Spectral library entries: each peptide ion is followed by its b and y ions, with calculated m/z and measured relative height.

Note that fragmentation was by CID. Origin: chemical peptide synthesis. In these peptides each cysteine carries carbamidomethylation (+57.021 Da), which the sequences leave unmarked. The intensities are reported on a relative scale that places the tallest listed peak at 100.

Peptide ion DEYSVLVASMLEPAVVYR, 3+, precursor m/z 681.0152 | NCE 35
    219.1290 | 1 = y3^2+
    245.0768 | 7 = b2
    304.1818 | 5 = y5^2+
    338.1823 | 9 = y2
    352.7081 | 14 = y6^2+
    408.1401 | 6 = b3
    417.2294 | 9 = y7^2+
    437.2507 | 23 = y3
    473.7715 | 11 = y8^2+
    495.1722 | 8 = b4
    536.3191 | 13 = y4
    539.2917 | 24 = y9^2+
    582.8077 | 17 = y10^2+
    594.2406 | 23 = b5
    607.3562 | 14 = y5
    618.3263 | 45 = y11^2+
    667.8605 | 41 = y12^2+
    704.4090 | 100 = y6
    707.3246 | 28 = b6
    724.4025 | 19 = y13^2+
    806.3931 | 54 = b7
    817.4528 | 16 = y15^2+
    833.4516 | 69 = y7
    877.4302 | 37 = b8
    898.9844 | 50 = y16^2+
    946.5356 | 37 = y8
    963.5057 | 4 = y17^2+
    964.4622 | 15 = b9
    1077.5762 | 13 = y9
    1095.5027 | 4 = b10
    1164.6082 | 2 = y10
    1208.5868 | 5 = b11
    1235.6453 | 1 = y11
    1334.7137 | 1 = y12
    1337.6294 | 6 = b12
    1447.7977 | 1 = y13
    1505.7192 | 1 = b14
    1604.7876 | 1 = b15

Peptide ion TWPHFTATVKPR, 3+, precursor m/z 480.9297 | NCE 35
    175.1190 | 1 = y1
    250.1712 | 1 = y4^2+
    272.1717 | 1 = y2
    288.1343 | 12 = b2
    300.6950 | 1 = y5^2+
    336.2136 | 1 = y6^2+
    385.1870 | 18 = b3
    385.6847 | 18 = b6^2+
    386.7374 | 2 = y7^2+
    400.2667 | 1 = y3
    421.2032 | 1 = b7^2+
    460.2716 | 1 = y8^2+
    471.7271 | 2 = b8^2+
    499.3351 | 1 = y4
    521.2612 | 1 = b9^2+
    522.2460 | 1 = b4
    528.8011 | 2 = y9^2+
    577.3275 | 100 = y10^2+
    585.3087 | 1 = b10^2+
    600.3828 | 2 = y5
    669.3143 | 1 = b5
    670.3671 | 1 = y11^2+
    671.4199 | 1 = y6
    770.3621 | 1 = b6
    772.4676 | 1 = y7
    841.3992 | 1 = b7
    919.5359 | 1 = y8
    942.4468 | 1 = b8
    1041.5153 | 1 = b9
    1056.5948 | 1 = y9

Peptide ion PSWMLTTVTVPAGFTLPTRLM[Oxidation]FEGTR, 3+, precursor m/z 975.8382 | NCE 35
    305.1532 | 1 = y5^2+
    333.1881 | 1 = y3
    371.1714 | 3 = b3
    435.2129 | 1 = y7^2+
    462.2307 | 1 = y4
    502.2119 | 5 = b4
    513.2635 | 1 = y8^2+
    609.2991 | 1 = y5
    612.3137 | 2 = y10^2+
    615.2960 | 7 = b5
    716.3436 | 6 = b6
    719.3796 | 1 = y12^2+
    756.3345 | 1 = y6
    817.3913 | 4 = b7
    821.4245 | 1 = y14^2+
    856.9431 | 2 = y15^2+
    869.4186 | 1 = y7
    905.4694 | 61 = y16^2+
    916.4597 | 5 = b8
    955.0037 | 19 = y17^2+
    1005.5275 | 100 = y18^2+
    1017.5074 | 2 = b9
    1025.5197 | 1 = y8
    1055.0616 | 45 = y19^2+
    1085.5901 | 1 = b20^2+
    1105.5856 | 42 = y20^2+
    1116.5758 | 1 = b10
    1126.5674 | 1 = y9
    1156.1094 | 65 = y21^2+
    1159.1078 | 1 = b21^2+
    1212.6514 | 26 = y22^2+
    1213.6285 | 17 = b11
    1223.6201 | 1 = y10
    1232.6420 | 1 = b22^2+
    1278.1716 | 11 = y23^2+
    1284.6656 | 1 = b12
    1325.6741 | 1 = b24^2+
    1336.7042 | 1 = y11
    1341.6871 | 2 = b13
    1371.2113 | 3 = y24^2+
    1376.1979 | 1 = b25^2+
    1414.7273 | 1 = y25^2+
    1437.7518 | 1 = y12
    1488.7555 | 1 = b14
    1584.8203 | 1 = y13
    1589.8032 | 1 = b15
    1641.8418 | 1 = y14
    1702.8873 | 1 = b16
    1712.8789 | 1 = y15
    1799.9401 | 1 = b17
    1900.9878 | 1 = b18

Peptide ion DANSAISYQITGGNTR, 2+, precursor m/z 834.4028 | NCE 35
    276.1666 | 4 = y2
    301.1143 | 1 = b3
    388.1463 | 3 = b4
    390.2096 | 4 = y3
    447.2310 | 15 = y4
    459.1834 | 14 = b5
    504.2525 | 66 = y5
    505.2567 | 6 = y9^2+
    572.2675 | 25 = b6
    605.3002 | 64 = y6
    605.3148 | 64 = y11^2+
    659.2995 | 9 = b7
    684.3493 | 2 = y13^2+
    718.3842 | 35 = y7
    741.3708 | 4 = y14^2+
    776.8893 | 1 = y15^2+
    822.3629 | 11 = b8
    846.4428 | 40 = y8
    950.4214 | 15 = b9
    1009.5061 | 30 = y9
    1063.5055 | 43 = b10
    1096.5382 | 100 = y10
    1164.5531 | 37 = b11
    1209.6222 | 43 = y11
    1221.5746 | 10 = b12
    1278.5961 | 4 = b13
    1280.6593 | 5 = y12
    1367.6914 | 3 = y13
    1392.6390 | 11 = b14
    1493.6866 | 4 = b15

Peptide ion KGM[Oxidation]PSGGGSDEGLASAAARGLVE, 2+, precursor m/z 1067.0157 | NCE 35
    333.1591 | 3 = b3
    417.2344 | 1 = y4
    430.2119 | 1 = b4
    510.2086 | 1 = b11^2+
    517.2439 | 2 = b5
    529.3036 | 1 = y11^2+
    573.3355 | 9 = y5
    574.2654 | 5 = b6
    595.2614 | 1 = b13^2+
    622.3357 | 1 = y13^2+
    631.2868 | 2 = b7
    644.3726 | 14 = y6
    674.2959 | 1 = b15^2+
    688.3083 | 3 = b8
    715.4097 | 17 = y7
    723.3652 | 2 = y15^2+
    745.3330 | 2 = b17^2+
    751.8759 | 1 = y16^2+
    775.3403 | 4 = b9
    780.3867 | 3 = y17^2+
    780.8516 | 3 = b18^2+
    786.4468 | 14 = y8
    808.8973 | 6 = y18^2+
    852.4134 | 1 = y19^2+
    858.9021 | 12 = b19^2+
    873.4789 | 32 = y9
    887.4128 | 4 = b20^2+
    890.3672 | 48 = b10
    900.9398 | 60 = y20^2+
    943.9549 | 18 = b21^2+
    944.5160 | 43 = y10
    974.4575 | 10 = y21^2+
    993.4891 | 80 = b22^2+
    1002.9682 | 36 = y22^2+
    1019.4099 | 15 = b11
    1057.6000 | 18 = y11
    1076.4313 | 1 = b12
    1114.6215 | 46 = y12
    1189.5154 | 6 = b13
    1243.6641 | 100 = y13
    1260.5525 | 6 = b14
    1347.5845 | 3 = b15
    1358.6910 | 9 = y14
    1418.6216 | 2 = b16
    1445.7230 | 7 = y15
    1489.6587 | 4 = b17
    1502.7445 | 11 = y16
    1559.7660 | 11 = y17
    1560.6959 | 7 = b18
    1616.7875 | 17 = y18
    1703.8195 | 4 = y19
    1716.7970 | 1 = b19
    1773.8185 | 1 = b20
    1800.8722 | 36 = y20
    1947.9076 | 1 = y21